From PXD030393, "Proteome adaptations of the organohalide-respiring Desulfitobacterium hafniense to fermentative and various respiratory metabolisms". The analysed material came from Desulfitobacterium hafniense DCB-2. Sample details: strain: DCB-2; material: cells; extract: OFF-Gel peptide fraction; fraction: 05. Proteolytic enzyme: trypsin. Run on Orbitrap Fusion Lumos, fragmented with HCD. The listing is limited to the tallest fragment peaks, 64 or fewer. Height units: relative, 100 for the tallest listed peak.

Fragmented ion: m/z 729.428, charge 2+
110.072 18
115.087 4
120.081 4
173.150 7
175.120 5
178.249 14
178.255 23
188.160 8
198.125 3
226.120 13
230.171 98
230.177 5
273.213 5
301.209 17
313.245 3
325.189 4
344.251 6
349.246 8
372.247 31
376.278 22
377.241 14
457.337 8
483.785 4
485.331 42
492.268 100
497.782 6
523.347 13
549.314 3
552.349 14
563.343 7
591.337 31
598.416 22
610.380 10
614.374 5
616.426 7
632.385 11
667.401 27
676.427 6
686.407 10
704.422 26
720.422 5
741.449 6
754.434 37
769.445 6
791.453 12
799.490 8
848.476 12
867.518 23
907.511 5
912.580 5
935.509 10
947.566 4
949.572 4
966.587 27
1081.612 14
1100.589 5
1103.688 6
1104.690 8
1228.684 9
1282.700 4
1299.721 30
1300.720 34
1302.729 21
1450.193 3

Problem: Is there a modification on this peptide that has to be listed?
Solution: Yes, it is modified: a TMT 6/10/11-plex tag on the N-terminus and a TMT 6/10/11-plex tag on K9.

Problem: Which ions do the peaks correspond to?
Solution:
- y1 +K[TMT6plex], 376.278
- y2 +F, 523.347
- y3 +S, 610.380
- y4 +G, 667.401
- y5 +S, 754.434
- y6 +L, 867.518
- y7 +V, 966.587
- y8 +D, 1081.612
- b1 +[TMT6plex]-F, 377.241
- b2 +D, 492.268
- b3 +V, 591.337
- b4 +L, 704.422
- b5 +S, 791.453
- b6 +G, 848.476
- b7 +S, 935.509
- b4-H2O, 686.407
- a1, 349.246
- a3, 563.343
- a4, 676.427
- a7, 907.511
- parent-H2O++, 720.422
- imm. F, 120.081
- whole tag, 230.171

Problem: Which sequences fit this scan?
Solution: [TMT6plex]-FDVLSGSFK[TMT6plex] [very high, 99%]

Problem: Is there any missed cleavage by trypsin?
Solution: No site was missed.

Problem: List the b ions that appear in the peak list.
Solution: b1, b2, b3, b4, b5, b6 and b7.

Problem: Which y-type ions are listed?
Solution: y1, y2, y3, y4, y5, y6, y7 and y8.

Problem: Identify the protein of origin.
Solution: CoA-substrate-specific enzyme activase (Dhaf_2933, B8FYN3), residues 1267 to 1275.